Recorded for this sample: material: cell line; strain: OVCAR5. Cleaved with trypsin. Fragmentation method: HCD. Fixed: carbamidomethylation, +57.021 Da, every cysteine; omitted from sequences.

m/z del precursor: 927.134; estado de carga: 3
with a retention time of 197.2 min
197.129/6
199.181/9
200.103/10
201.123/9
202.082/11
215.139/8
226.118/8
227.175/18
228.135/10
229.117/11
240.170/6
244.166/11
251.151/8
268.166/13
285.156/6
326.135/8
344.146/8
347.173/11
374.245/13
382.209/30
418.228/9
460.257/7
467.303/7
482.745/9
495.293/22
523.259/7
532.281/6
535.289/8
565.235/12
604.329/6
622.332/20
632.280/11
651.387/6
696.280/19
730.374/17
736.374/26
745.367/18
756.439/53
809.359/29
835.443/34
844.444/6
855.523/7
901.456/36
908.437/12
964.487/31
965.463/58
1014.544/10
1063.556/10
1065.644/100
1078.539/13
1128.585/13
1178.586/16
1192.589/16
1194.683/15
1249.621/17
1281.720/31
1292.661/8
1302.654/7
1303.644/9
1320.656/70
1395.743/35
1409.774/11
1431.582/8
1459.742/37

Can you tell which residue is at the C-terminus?
Arginine, R.

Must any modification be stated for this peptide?
Yes. To be listed: oxidation on M25.

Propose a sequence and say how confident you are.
{"HLGNTVNVEVDAAPGLNLGVIMNEM[+15.9949]R": 0.85, "HLGNTVNVEVDAAPGLNLGVIM[+15.9949]NEMR": 0.10}
Localization is not certain.

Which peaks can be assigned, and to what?
y4 565.235 | y5 +M 696.280 | y6 +I 809.359 | y7 +V 908.437 | y8 +G 965.463 | y9 +L 1078.539 | y10 +N 1192.589 | y13 +PGL 1459.742 | y13^2 730.374 | b2 +HL 251.151 | b5 +GNT 523.259 | b6 +V 622.332 | b7 +N 736.374 | b8 +V 835.443 | b8^2 418.228 | b9 +E 964.487 | b9^2 482.745 | b10 +V 1063.556 | b10^2 532.281 | b11 +D 1178.586 | b12 +A 1249.621 | b13 +A 1320.656 | y5-CH4SO 632.280 | y6-CH4SO 745.367 | y8-CH4SO 901.456 | y9-CH4SO 1014.544 | y10-CH4SO 1128.585 | y13-CH4SO 1395.743 | b6-H2O 604.329 | b13-H2O 1302.654 | b13-NH3 1303.644 | a13 1292.661 | int(TV) 201.123 | int(APG) 226.118 | int(LN) 228.135 | int(VE) 229.117 | int(PGL) 268.166 | int(LGN) 285.156 | int(EVD-H2O) 326.135 | int(EVD) 344.146 | int(PGLN) 382.209 | int(PGLNL) 495.293
Further peaks fit a co-eluting peptide: ILFAQSEPLVPSAAALAR/2 at m/z 927.53, with b2 227.175 | b3 374.245 | y8 756.439 | y11 1065.644 | y12 1194.683 | y13 1281.720 | y14 1409.774